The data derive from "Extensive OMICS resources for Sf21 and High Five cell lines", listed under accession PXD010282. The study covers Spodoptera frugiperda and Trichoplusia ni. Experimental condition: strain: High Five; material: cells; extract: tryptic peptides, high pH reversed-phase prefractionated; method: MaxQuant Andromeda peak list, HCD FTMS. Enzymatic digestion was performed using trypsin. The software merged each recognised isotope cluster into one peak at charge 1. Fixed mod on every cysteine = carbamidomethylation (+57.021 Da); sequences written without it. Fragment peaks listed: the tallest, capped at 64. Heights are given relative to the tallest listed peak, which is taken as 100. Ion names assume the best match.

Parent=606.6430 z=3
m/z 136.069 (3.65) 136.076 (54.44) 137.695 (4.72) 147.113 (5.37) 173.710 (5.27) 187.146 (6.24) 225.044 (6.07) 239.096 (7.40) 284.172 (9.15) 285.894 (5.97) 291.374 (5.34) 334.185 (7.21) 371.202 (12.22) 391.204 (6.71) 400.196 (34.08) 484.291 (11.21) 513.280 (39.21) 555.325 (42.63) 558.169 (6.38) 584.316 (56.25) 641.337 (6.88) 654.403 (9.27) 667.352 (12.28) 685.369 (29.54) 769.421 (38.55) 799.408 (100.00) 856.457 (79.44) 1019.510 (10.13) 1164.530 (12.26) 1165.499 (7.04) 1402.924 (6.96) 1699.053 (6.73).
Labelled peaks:
ion	m/z
y1+ +K	147.113
y2+ +H	284.172
y3+ +S	371.202
y4+ +L	484.291
y5+ +A	555.325
y7+ +DV	769.421
y8+ +S	856.457
y9+ +Y	1019.510
b4+	400.196
b5+ +I	513.280
b6+ +A	584.316
b7+ +T	685.369
b8+ +N	799.408
b11+ +YSD	1164.530
b7-H2O+	667.352
b7-H2O++	334.185
b8-H2O++	391.204
imm. Y	136.076
Candidate peptides: {"RAGDIATNYSDVALSHK": 0.99}
PTMs: none
Molecular formula: C77H124N24O27
Monoisotopic mass: 1816.9068 Da
Protein match: UDP-glucose 4-epimerase (LOC113494210, A0A7E5VIV4)
Protein positions: 317-333
Species: Trichoplusia ni
Order not fixed by the main ion series: R1-D4